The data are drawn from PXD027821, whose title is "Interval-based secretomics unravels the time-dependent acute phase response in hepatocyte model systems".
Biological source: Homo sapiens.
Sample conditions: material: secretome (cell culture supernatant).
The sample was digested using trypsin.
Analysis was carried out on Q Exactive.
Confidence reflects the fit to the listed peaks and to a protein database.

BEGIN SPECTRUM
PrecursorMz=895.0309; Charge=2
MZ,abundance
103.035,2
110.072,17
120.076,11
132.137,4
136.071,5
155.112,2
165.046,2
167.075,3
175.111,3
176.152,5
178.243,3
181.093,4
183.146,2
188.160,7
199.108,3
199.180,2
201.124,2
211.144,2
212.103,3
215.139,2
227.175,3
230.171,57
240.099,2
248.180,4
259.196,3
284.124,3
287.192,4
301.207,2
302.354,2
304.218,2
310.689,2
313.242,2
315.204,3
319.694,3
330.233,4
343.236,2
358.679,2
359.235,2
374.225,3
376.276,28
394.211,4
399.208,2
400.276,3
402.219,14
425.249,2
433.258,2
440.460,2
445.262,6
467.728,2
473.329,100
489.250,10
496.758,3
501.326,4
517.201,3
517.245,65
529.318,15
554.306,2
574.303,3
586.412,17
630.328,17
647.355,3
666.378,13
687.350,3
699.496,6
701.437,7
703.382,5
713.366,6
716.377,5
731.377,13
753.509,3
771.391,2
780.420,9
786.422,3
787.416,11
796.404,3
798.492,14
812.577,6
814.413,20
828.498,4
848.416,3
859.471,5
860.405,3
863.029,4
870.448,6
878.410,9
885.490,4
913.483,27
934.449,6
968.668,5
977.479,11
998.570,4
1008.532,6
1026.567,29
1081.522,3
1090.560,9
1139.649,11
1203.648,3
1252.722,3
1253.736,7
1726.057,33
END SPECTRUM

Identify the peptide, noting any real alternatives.
[TMT6plex]-GDDITM[Oxidation]VLILPK[TMT6plex] (0.99)

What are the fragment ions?
230.171 is whole tag, 259.196 is a_1, 287.192 is b_1, 374.225 is a_2, 376.276 is y_1, 402.219 is b_2, 473.329 is y_2, 489.250 is a_3, 517.245 is b_3, 586.412 is y_3, 630.328 is b_4, 699.496 is y_4, 703.382 is a_5, 713.366 is b_5-H2O, 731.377 is b_5, 812.577 is y_5, 814.413 is b_6-CH4SO, 860.405 is b_6-H2O, 863.029 is p-CH4SO++, 878.410 is b_6, 913.483 is b_7-CH4SO, 977.479 is b_7, 1026.567 is b_8-CH4SO, 1090.560 is b_8, 1139.649 is b_9-CH4SO, 1203.648 is b_9